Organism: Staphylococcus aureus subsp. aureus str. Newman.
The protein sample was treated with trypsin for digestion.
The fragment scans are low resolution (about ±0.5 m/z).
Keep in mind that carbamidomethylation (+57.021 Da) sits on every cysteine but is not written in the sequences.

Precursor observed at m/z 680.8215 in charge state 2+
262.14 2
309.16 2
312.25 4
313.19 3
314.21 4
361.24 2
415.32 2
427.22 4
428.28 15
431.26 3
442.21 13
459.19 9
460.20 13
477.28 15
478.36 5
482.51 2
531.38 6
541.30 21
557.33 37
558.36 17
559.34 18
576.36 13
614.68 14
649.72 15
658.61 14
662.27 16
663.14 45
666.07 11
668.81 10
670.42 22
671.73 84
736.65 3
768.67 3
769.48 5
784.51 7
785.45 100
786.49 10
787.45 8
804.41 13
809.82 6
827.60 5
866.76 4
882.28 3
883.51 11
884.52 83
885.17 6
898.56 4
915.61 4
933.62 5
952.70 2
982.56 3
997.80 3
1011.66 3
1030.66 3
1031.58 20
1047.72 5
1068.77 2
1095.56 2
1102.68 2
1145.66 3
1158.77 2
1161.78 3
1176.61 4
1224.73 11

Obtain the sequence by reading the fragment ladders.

The 2+ precursor at m/z 680.8215 corresponds to a neutral mass of 1359.628 Da.

y ions in order from the C-terminus, measured from water plus a proton (19.018):
y? 314.21: +295.19 = a gap of unknown composition
y? 428.28: +114.07 = N
y? 557.33: +129.05 = E
y? 670.42: +113.09 = L/I
y? 785.45: +115.03 = D
y? 884.52: +99.07 = V
y? 1031.58: +147.06 = F
y? 1145.66: +114.08 = N
The whole peptide (MH+) lies 214.98 above the last y ion, matching perhaps K/Q + S, or N + T (order unknown)

Take a proton (1.007) as the start and read the b series from the N-terminus:
b? 477.28: +476.27 = a gap of unknown composition
b? 576.36: +99.08 = V
b? 804.41: +228.05 = perhaps D + L/I, or E + V, or M + P, or N + N (order unknown)
b? 933.62: +129.21 = E
b? 1176.61: +242.99 = perhaps D + K/Q, or E + N, or G + W, or R + S (order unknown)
Remainder from the last b ion to MH+ minus water: 166.02 = a gap of unknown composition

Between the cleavages of b 1176.61 and y 314.21, by the precursor mass: 129.18 = E

So far the sequence reads [gap 214.98]NFVDLENE[gap 166.02], with masses in place of the unread parts. Read L as L or I.

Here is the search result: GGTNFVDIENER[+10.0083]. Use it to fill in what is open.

GGT weighs 215.091, for the gap of 214.98.
R[+10.0083] weighs 166.109, for the gap of 166.02.
Whole peptide: calculated 1359.629 Da, measured 1359.628.

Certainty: 0.99
Fragment matches: b4-H2O+ at 312.25 | y2+ at 314.21 | y3+ at 428.28 | b5-H2O+ at 459.19 | b5-NH3+ at 460.20 | b5+ at 477.28 | b5+ isotope at 478.36 | y4+ at 557.33 | b6-NH3+ at 559.34 | b6+ at 576.36 | y5+ at 670.42 | precursor-H2O++ at 671.73 | y6+ at 785.45 | b8+ at 804.41 | y7+ at 884.52 | b9-H2O+ at 915.61 | b9+ at 933.62 | b10-NH3+ at 1030.66 | y8+ at 1031.58 | y9+ at 1145.66 | b11+ at 1176.61